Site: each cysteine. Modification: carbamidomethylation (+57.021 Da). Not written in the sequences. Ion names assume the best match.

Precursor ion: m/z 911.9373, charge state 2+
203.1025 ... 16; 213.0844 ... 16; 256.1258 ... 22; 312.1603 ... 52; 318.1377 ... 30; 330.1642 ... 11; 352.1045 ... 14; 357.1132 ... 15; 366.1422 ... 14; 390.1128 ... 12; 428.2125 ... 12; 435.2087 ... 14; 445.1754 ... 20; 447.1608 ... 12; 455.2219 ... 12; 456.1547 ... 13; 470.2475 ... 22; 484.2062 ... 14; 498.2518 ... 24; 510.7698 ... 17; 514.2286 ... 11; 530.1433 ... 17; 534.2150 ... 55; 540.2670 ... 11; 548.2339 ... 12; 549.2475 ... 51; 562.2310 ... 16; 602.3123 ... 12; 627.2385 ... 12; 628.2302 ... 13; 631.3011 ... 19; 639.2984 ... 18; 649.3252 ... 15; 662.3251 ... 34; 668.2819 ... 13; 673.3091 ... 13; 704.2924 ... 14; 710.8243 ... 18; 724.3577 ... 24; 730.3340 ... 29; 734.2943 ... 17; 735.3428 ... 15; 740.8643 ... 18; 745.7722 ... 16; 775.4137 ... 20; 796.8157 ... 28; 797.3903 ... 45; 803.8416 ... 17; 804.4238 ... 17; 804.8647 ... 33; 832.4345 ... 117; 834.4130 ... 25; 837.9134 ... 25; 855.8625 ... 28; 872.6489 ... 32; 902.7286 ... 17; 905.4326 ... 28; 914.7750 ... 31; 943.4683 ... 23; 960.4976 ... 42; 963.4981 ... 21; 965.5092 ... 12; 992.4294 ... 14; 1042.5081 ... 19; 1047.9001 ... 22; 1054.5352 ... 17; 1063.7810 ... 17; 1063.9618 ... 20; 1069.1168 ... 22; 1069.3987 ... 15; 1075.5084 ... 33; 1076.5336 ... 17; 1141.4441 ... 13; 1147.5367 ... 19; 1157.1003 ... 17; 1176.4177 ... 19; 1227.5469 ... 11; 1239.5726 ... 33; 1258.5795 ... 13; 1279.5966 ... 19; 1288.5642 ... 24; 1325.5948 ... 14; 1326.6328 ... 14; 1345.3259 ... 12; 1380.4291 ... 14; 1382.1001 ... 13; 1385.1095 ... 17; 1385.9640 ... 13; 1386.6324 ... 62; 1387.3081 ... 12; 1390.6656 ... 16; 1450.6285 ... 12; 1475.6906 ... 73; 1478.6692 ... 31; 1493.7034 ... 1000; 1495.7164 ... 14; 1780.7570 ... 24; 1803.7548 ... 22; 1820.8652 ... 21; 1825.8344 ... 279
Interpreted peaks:
y3 +QCK 435.2087
y4 +N 549.2475
y5 +L 662.3251
y6 +L 775.4137
y7 +G 832.4345
y8 +Q 960.4976
y9 +D 1075.5084
y11 +SY 1325.5948
y13 +PA 1493.7034
b3 +ETV 330.1642
b5 +PA 498.2518
y8-NH3 943.4683
y13-H2O 1475.6906
b2-H2O 213.0844
b3-H2O 312.1603
b7-H2O 730.3340
a2 203.1025
int(PASYD) 534.2150
Peptide: ETVPASYDQGLLNQCK
ID confidence: 99%
Calculated monoisotopic mass: 1821.8567 Da
Explained intensity: 47%
Backbone bonds with an ion: 9 of 15
Measured neutral mass: 1821.860 Da
Residues the ladder does not order: E1-V3, P4-A5, S6-Y7, Q14-K16

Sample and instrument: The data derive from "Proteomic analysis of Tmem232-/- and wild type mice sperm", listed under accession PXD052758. The analysed material came from Mus musculus. Cleaved with trypsin. For these measurements the instrument was timsTOF Pro. Fragment m/z values are singly charged equivalents where a charge could be assigned, and as recorded otherwise.